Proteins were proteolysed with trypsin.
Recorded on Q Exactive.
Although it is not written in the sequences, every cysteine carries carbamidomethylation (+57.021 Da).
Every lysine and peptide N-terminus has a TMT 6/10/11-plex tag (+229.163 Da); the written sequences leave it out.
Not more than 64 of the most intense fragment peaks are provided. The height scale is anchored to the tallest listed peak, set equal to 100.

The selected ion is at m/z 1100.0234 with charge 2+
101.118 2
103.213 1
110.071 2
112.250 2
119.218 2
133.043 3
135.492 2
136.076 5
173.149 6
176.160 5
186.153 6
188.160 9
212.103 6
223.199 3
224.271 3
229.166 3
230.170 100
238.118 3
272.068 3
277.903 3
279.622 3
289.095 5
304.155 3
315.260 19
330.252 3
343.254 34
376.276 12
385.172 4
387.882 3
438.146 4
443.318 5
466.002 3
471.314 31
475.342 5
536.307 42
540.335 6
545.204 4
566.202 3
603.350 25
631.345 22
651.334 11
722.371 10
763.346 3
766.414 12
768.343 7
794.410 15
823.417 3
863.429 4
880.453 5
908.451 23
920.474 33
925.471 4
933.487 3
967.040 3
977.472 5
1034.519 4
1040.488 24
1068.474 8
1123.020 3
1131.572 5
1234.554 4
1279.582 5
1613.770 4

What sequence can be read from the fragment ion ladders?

Taking the precursor at m/z 1100.0234 with its charge of 2+, we get a neutral mass of 2198.032 Da.

y ions read from the C-terminal end; the starting point is water plus a proton (19.018):
y1 376.276: +357.258 = K(+229.16)
y2 536.307: +160.031 = C(+57.02)
y3 651.334: +115.027 = D
y4 722.371: +71.037 = A
y5 823.417: +101.046 = T
y6 920.474: +97.057 = P
y7 1034.519: +114.045 = N
y8 1131.572: +97.053 = P
Step from the final y ion to the whole peptide (MH+): 1067.47 = a gap, not read here

Series: b; read from: N-terminus; start: a proton (1.007):
b1 343.254: +342.247 = L/I with the terminal +229.16
b2 471.314: +128.060 = Q
b3 631.345: +160.031 = C(+57.02)
b4 794.410: +163.065 = Y
b5 908.451: +114.041 = N
b6 1068.474: +160.023 = C(+57.02)
b8 1279.582: +211.108 = maybe N + P; order not shown

The spectrum is assigned to LQCYNCPNPTADCK, calculated mass 2198.032 Da. Telling L from I takes more than these masses.

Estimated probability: 0.99
Peak identities: immonium C(cam) at 133.043, immonium Y at 136.076, int(PN) at 212.103, intact tag at 230.170, int(QC) at 289.095, a1 at 315.260, b1 at 343.254, y1 at 376.276, int(PTAD) at 385.172, int(CYN) at 438.146, a2 at 443.318, b2 at 471.314, y2 at 536.307, int(PTADC) at 545.204, int(QCYN) at 566.202, a3 at 603.350, b3 at 631.345, y3 at 651.334, y4 at 722.371, a4 at 766.414, b4 at 794.410, y5 at 823.417, a5 at 880.453, b5 at 908.451, y6 at 920.474, y7 at 1034.519, a6 at 1040.488, b6 at 1068.474, y8 at 1131.572, b8 at 1279.582